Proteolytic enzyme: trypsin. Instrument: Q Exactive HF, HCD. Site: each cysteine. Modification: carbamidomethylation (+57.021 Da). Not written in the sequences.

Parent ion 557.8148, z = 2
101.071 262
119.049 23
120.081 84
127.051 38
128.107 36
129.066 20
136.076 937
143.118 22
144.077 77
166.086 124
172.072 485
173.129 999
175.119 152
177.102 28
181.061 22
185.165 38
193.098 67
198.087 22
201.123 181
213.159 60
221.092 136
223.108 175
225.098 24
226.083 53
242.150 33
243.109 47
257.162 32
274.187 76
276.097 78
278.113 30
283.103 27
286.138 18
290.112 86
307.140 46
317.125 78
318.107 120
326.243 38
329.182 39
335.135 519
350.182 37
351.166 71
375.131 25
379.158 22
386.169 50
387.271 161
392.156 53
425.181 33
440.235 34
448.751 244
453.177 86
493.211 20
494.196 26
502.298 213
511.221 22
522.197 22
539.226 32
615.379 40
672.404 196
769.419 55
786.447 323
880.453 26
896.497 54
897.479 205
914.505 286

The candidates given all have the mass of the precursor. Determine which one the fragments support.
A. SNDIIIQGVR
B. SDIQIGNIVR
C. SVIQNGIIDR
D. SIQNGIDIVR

D, that is, SIQNGIDIVR. b and y ions matched to peaks: 2 for A, 3 for B, 1 for C and 10 for D.

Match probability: 99%
Matched peaks: 173.13 a2, 172.07 int NG, 786.45 y7, 914.51 y8, 101.07 imm(Q), 448.75 y8-H2O++, 502.30 y4, 897.48 y8-NH3, 672.40 y6, 201.12 b2, 387.27 y3, 175.12 y1, 144.08 int NG-CO, 274.19 y2, 213.16 int IV, 769.42 y7-NH3, 896.50 y8-H2O, 243.11 int QN, 615.38 y5, 329.18 b3, 185.17 int IV-CO, 242.15 int IQ, 257.16 y2-NH3, 286.14 int GID